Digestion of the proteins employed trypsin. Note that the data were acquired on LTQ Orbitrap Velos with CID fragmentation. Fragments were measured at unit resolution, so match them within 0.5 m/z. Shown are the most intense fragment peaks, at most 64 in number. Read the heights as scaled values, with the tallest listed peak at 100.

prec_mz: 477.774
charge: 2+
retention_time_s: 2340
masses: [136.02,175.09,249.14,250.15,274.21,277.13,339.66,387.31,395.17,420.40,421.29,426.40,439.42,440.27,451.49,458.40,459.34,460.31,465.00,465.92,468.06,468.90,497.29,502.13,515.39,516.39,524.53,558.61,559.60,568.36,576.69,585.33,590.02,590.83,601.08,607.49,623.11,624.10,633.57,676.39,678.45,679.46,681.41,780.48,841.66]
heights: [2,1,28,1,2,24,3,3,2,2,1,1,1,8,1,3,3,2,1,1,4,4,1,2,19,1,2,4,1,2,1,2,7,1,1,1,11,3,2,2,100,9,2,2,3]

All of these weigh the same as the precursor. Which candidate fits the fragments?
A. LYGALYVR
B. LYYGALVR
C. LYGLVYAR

The answer is B.

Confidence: 99%
Labelled peaks:
* 249.14 = a2
* 277.13 = b2
* 339.66 = y6++
* 387.31 = y3
* 440.27 = b3
* 458.40 = y4
* 515.39 = y5
* 516.39 = y5 13C
* 568.36 = b5
* 678.45 = y6
* 679.46 = y6 13C